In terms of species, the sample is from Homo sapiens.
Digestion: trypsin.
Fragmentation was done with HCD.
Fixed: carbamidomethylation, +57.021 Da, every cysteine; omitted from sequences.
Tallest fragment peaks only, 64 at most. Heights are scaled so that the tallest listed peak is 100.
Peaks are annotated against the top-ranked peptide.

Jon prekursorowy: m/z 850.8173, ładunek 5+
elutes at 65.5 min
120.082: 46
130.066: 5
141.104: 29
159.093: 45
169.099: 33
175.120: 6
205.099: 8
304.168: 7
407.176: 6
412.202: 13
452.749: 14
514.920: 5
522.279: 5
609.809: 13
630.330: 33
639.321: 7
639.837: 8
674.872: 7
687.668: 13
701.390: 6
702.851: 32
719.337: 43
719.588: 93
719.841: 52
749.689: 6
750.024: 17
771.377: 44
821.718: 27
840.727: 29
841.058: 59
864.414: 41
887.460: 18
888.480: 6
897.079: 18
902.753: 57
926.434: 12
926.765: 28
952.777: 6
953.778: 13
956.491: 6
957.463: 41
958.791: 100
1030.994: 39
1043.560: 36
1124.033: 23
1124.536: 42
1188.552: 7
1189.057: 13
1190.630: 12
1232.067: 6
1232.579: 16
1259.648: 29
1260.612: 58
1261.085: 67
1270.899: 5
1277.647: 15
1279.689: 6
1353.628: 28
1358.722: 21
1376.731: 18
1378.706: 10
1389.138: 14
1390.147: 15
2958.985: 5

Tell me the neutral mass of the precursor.
With 1.00728 as the proton mass, (m/z − 1.00728) × 5 = 4249.050 Da.

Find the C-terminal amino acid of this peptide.
Arginine, written R.

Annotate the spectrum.
120.082: F immonium
141.104: int. PA-CO
159.093: W immonium
169.099: int. PA
175.120: y1
205.099: b2
304.168: b3
412.202: int. PAWG
452.749: y7++
522.279: b9++
609.809: y10++
630.330: b11-H2O++
639.321: b11++
687.668: y15+++
701.390: b6
702.851: y11++
749.689: y16+++
771.377: y12++
821.718: y18+++
840.727: y19+++
841.058: y19+++ isotope
864.414: y13++
887.460: b7
902.753: y20+++
926.434: y21+++
926.765: y21+++ isotope
957.463: y14++
958.791: y22+++
1030.994: y15++
1043.560: b9
1124.033: y16++
1124.536: y16++ isotope
1188.552: y17++
1189.057: y17++ isotope
1190.630: b10
1232.067: y18++
1232.579: y18++ isotope
1259.648: b11-H2O
1277.647: b11
1353.628: y20++
1358.722: b12-H2O
1376.731: b12
1389.138: y21++

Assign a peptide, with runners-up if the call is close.
1) FGVFIHWGVFSVPAWGSEWFWWHWQGEGRPQYQR	almost certain, 99%